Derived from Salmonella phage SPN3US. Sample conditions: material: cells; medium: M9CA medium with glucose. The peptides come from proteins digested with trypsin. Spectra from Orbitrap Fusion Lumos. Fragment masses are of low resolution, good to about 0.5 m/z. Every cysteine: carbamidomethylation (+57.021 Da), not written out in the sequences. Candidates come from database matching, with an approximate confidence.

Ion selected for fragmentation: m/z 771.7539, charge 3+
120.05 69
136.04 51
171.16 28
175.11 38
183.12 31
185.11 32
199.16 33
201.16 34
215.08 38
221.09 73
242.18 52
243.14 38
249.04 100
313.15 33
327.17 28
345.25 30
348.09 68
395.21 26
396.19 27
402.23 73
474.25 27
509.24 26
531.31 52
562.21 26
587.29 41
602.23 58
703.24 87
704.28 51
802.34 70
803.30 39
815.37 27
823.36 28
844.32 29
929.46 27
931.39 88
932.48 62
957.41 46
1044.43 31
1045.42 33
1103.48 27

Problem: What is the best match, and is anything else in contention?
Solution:
- TFVVDPQGIIQAIEVTAEGIGR | 0.99

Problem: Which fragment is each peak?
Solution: immonium F = 120.05, y1 = 175.11, a2 = 221.09, b2 = 249.04, y3-H2O = 327.17, y3 = 345.25, b3 = 348.09, y4 = 402.23, y5 = 531.31, b5 = 562.21, y6 = 602.23, y7 = 703.24, y7 isotope = 704.28, y8 = 802.34, y8 isotope = 803.30, b8 = 844.32, a9 = 929.46, y9 = 931.39, y9 isotope = 932.48, b9 = 957.41, y10 = 1044.43

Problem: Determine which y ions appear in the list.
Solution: y1, y3, y4, y5, y6, y7, y8, y9 and y10.